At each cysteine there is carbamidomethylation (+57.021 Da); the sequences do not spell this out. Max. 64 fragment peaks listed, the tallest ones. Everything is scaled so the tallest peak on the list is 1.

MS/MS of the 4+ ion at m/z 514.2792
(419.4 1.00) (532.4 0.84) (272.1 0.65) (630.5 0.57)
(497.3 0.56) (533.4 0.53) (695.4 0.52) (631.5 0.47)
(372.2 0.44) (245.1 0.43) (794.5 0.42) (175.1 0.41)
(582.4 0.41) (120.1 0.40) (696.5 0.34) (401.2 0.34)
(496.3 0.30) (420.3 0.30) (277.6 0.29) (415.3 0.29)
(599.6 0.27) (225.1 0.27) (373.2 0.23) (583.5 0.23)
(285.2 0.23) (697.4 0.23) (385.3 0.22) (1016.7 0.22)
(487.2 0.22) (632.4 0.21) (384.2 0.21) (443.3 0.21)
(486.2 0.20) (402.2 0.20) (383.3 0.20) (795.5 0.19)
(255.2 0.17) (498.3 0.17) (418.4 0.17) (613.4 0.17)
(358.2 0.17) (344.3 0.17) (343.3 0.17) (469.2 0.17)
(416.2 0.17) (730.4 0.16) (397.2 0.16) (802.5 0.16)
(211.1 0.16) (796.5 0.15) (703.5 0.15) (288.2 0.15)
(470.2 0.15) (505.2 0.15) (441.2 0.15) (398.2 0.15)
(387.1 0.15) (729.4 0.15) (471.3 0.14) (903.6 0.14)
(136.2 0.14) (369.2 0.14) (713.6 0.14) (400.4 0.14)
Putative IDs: {"SHM[Oxidation]PLLVPM[Oxidation]LTGNVLFPR": "99%"}
Modified residues: oxidation on M3 and oxidation on M9 | Chemical formula: C93H152N24O24S2 | Share of listed intensity explained: 46% | Backbone bonds with an ion: 13 of 17 | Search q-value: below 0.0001 | Protein match: Peptidase M16, alpha subunit, putative (TGME49_202680, S8GED8) | Measured neutral mass: 2053.088 Da
Fragment assignments:
- 120.1: F immonium
- 175.1: y1
- 225.1: b2
- 272.1: y2
- 344.3: a3
- 372.2: b3
- 401.2: y3-H2O
- 419.4: y3
- 420.3: y3 isotope
- 441.2: a4
- 469.2: b4
- 532.4: y4
- 582.4: b5 or y10++
- 631.5: y5
- 632.4: y5 isotope
- 695.4: b6
- 703.5: b13-H2O++
- 794.5: b7
- 795.5: b7 isotope
- 802.5: y7
- 903.6: y8
- 1016.7: y9

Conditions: Species sampled: Toxoplasma gondii. Digestion: trypsin. The measurements were made on Orbitrap Eclipse. Expect fragment mass errors of up to 0.5 m/z.